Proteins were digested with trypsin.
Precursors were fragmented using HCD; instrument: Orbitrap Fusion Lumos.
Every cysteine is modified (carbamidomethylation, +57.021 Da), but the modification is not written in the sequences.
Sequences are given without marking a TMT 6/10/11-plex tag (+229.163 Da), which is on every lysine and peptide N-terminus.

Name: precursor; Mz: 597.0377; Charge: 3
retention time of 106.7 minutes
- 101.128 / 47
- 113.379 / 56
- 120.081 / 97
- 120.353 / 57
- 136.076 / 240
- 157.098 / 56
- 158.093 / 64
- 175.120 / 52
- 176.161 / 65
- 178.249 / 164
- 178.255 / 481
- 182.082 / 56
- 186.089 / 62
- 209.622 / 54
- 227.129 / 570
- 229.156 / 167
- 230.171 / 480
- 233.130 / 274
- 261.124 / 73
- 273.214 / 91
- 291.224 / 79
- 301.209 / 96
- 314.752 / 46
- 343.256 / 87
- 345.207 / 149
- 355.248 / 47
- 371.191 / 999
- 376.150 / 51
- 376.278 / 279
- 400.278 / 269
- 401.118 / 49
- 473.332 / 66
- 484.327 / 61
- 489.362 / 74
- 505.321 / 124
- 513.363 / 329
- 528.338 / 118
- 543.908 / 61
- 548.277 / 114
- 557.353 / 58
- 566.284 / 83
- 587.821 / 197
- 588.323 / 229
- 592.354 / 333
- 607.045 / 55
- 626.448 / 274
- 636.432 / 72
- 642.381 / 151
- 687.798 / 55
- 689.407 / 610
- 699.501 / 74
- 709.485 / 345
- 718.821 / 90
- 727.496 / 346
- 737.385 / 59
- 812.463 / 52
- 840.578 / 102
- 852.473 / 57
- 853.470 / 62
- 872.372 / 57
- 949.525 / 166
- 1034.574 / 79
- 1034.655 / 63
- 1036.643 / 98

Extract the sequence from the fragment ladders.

The precursor's neutral mass is 1788.091 Da, given m/z 597.0377 and charge 3+.

y ions, from the C-terminus, starting at water plus a proton (19.018):
y1 376.278: +357.260 = K(+229.16)
y2 505.321: +129.043 = E
y3 592.354: +87.033 = S
y4 689.407: +97.053 = P
y5 852.473: +163.066 = Y
y6 949.525: +97.052 = P
From the final y ion to the whole peptide (MH+): 839.57 = a stretch that the mass alone does not identify

b fragments, read from the N-terminus, starting with one proton (1.007):
b1 301.209: +300.202 = A with the terminal +229.16
b2 400.278: +99.069 = V
b3 513.363: +113.085 = L/I
b4 626.448: +113.085 = L/I
b5 727.496: +101.048 = T
b6 840.578: +113.082 = L/I

Answer: the peptide is AVILTLPYPSEK, with calculated mass 1788.080 Da. The masses do not tell L from I, so that choice is not read from the ladders.

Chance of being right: 0.99
Peak annotations: 136.08 (immonium Y); 230.17 (tag ion); 273.21 (a1+); 301.21 (b1+); 345.21 (y4++); 376.28 (y1+); 400.28 (b2+); 505.32 (y2+); 513.36 (b3+); 592.35 (y3+); 626.45 (b4+); 689.41 (y4+); 699.50 (a5+); 709.49 (b5-H2O+); 727.50 (b5+); 840.58 (b6+); 852.47 (y5+); 853.47 (y5+ isotope); 949.53 (y6+)